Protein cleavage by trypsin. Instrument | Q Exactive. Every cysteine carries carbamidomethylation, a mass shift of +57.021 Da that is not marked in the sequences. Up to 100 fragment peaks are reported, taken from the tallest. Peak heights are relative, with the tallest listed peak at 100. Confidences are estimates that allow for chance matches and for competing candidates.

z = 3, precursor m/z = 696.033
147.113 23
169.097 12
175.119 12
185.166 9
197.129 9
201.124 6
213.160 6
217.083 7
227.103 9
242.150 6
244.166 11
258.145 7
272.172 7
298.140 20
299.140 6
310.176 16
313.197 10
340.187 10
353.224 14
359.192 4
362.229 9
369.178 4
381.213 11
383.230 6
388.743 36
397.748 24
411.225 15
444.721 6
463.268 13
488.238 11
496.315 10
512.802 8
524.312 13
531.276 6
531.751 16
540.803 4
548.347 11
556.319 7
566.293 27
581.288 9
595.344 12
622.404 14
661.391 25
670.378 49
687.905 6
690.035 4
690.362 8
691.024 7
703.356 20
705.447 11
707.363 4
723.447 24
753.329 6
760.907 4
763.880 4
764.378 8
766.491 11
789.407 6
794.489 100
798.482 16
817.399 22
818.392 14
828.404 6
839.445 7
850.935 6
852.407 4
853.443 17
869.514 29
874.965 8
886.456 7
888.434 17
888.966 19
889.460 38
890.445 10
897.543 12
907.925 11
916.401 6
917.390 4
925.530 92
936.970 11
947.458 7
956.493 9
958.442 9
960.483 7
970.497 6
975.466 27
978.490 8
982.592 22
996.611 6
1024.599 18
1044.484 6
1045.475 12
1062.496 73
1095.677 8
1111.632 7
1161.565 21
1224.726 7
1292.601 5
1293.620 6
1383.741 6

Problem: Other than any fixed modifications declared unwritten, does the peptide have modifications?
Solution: No, there is none to report.

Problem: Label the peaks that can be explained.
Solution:
147.11: y1 +K
310.18: y2 +Y
381.21: y3 +A
566.29: y5 +GQ
703.36: y6 +H
817.40: y7 +N
888.43: y8 +A
444.72: y8(2+)
975.47: y9 +S
488.24: y9(2+)
1062.50: y10 +S
531.75: y10(2+)
1161.57: y11 +V
581.29: y11(2+)
1292.60: y12 +M
313.20: b3 +GVR
622.40: b6 +PVL
723.45: b7 +T
362.23: b7(2+)
794.49: b8 +A
397.75: b8(2+)
925.53: b9 +M
463.27: b9(2+)
1024.60: b10 +V
512.80: b10(2+)
1111.63: b11 +S
556.32: b11(2+)
1383.74: b14 +SAN
760.91: b15(2+) +H
789.41: b16(2+) +G
853.44: b17(2+) +Q
888.97: b18(2+) +A
970.50: b19(2+) +Y
958.44: y9-NH3
1044.48: y10-H2O
1045.48: y10-NH3
956.49: y18-H2O(2+)
705.45: b7-H2O
353.22: b7-H2O(2+)
388.74: b8-H2O(2+)
766.49: a8
690.04: precursor-H2O(3+)
690.36: precursor-NH3(3+)
185.17: internal VL-CO
197.13: internal PV
213.16: internal VL
889.46: b18(2+)+i

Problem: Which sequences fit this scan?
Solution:
* GVRPVLTAMVSSANHGQAYK: high, 99%